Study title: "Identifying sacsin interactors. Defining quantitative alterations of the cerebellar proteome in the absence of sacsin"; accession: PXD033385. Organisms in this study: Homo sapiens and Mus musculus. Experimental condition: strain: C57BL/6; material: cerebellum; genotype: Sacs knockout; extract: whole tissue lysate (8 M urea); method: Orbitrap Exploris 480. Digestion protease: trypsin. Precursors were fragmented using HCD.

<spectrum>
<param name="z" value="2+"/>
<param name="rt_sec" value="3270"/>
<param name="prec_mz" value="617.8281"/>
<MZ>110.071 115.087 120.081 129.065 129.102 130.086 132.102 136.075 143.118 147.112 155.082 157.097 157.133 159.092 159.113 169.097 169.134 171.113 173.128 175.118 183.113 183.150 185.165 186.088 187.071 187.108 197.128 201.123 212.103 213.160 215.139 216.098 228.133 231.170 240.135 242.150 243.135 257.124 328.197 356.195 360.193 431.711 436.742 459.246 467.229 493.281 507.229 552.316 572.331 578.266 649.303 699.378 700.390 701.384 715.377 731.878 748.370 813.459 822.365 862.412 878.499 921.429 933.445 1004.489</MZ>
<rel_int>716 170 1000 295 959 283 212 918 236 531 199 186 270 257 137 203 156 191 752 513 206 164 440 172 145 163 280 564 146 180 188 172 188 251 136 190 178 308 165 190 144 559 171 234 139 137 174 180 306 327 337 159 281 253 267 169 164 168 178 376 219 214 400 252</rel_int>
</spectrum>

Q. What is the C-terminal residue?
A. Leucine or isoleucine, symbol L/I.

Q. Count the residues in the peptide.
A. A total of 13 residues.

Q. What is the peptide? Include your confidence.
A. VGAGAPVYM(ox)AAVL
P(correct): 99%
Competing matches: none found

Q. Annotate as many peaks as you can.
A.
129.102 a2
132.102 y1
136.075 immonium Y
157.097 b2
186.088 internal-GAG
213.160 y2-H2O
228.133 b3
231.170 y2
242.150 internal-AAV
257.124 internal-GAGA
328.197 a5
356.195 b5
360.193 internal-PVY
507.229 internal-PVYM(ox)
552.316 b7
578.266 internal-PVYM(ox)A
649.303 internal-PVYM(ox)AA
715.377 b8
862.412 b9
933.445 b10
1004.489 b11

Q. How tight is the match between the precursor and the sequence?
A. Calc. m/z 617.8286, error -0.9 ppm.

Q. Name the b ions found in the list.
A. b2, b3, b5, b7, b8, b9, b10 and b11.